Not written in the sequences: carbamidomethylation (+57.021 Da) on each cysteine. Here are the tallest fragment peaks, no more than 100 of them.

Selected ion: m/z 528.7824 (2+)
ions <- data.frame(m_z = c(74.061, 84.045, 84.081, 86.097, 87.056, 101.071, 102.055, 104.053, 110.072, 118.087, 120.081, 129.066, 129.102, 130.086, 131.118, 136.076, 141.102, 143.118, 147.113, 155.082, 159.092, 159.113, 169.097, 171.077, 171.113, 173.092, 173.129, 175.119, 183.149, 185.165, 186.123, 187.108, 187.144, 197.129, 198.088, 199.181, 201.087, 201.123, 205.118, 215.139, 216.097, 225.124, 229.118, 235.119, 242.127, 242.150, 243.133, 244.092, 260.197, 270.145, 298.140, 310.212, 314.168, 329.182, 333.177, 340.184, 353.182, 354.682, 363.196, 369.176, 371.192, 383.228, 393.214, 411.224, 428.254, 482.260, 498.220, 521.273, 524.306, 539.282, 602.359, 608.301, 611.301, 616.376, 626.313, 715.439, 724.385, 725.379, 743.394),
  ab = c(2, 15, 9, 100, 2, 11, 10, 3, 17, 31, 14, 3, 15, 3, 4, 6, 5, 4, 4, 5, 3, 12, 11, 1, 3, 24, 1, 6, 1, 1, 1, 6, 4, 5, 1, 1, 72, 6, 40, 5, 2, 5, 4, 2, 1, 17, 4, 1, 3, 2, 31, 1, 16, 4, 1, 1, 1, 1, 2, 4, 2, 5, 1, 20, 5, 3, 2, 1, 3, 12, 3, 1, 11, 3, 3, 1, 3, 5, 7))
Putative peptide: AELPAELQSV
Confidence in the match: 99%
PTMs: none
Elemental formula: C46H77N11O17
Mass error: +0.3 ppm
Intensity explained: 74%
Bonds covered: 8 of 9
Organism: Nematostella vectensis
Order not fixed by the main ion series: A1-E2
Peak annotations: y1 = 118.087, y2 = 205.118, y3 = 333.177, y7 = 743.394, b2 = 201.087, b3 = 314.168, b4 = 411.224, b5 = 482.260, b6 = 611.301, b7 = 724.385, y2-H2O = 187.108, y4-H2O = 428.254, y7-H2O = 725.379, b4-H2O = 393.214, a2 = 173.092, a4 = 383.228, int. PA-CO = 141.102, int. PA = 169.097, int. QS-H2O = 198.088, int. EL-CO = 215.139, int. QS = 216.097, int. EL-H2O = 225.124, int. LQ = 242.150, int. EL = 243.133, int. PAE = 298.140, int. LQS = 329.182, int. ELP = 340.184, int. ELQ-H2O = 353.182, int. ELQ = 371.192, int. PAELQ = 539.282, int. PAELQS = 626.313, imm. E-H2O = 84.045, imm. L/I = 86.097, imm. Q = 101.071, imm. E = 102.055

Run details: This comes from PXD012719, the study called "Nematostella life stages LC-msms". The sample was sourced from Nematostella vectensis. Eggs dejellied with cysteine; lysis in 8 M urea/ammonium bicarbonate, DTT/iodoacetamide, trypsin digestion, C18 StageTip desalting; nanoUHPLC 180-min gradient on 50 cm PepMap C18, Q Exactive Plus, data-dependent top-15 HCD. Proteolysis: trypsin. Fragment peaks have been charge-reduced to 1+ wherever their charge could be determined.